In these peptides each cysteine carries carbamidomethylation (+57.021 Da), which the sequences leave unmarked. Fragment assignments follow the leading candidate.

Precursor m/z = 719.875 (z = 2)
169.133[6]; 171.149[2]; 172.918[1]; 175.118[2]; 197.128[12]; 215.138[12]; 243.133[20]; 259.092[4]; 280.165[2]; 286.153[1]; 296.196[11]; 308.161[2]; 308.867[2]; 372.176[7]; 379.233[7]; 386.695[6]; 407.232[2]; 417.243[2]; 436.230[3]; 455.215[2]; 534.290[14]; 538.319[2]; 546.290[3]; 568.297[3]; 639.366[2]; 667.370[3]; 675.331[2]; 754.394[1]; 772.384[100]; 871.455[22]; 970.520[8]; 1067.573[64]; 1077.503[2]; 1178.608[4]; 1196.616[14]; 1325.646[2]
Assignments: 772.384: y6, 1067.573: y9, 871.455: y7, 243.133: b2, 1196.616: y10, 534.290: y9^2, 215.138: a2, 197.128: PV internal, 296.196: PVV internal, 970.520: y8, 372.176: b3, 169.133: PV-28 internal, 386.695: y6^2, 259.092: EE internal, 1178.608: y10-18, 667.370: b6, 546.290: y4, 436.230: y7^2, 568.297: b5, 1325.646: y11, 175.118: y1, 417.243: y3, 675.331: y5, 639.366: a6, 455.215: EEPV internal, 286.153: y2-18
Ranked matches:
1) IEEPVVPEELER	99%
Chemical formula: C63H103N15O23
Intensity explained: 94%
Bond coverage: 10 of 11
Observed mass: 1437.735 Da
Order taken from the database: L10-E11

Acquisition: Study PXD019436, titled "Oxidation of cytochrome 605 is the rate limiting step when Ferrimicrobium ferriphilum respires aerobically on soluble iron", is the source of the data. Sample origin: Ferrimicrobium acidiphilum DSM 19497. Digest: trypsin. For these measurements the instrument was Orbitrap Fusion and fragmentation was done by HCD.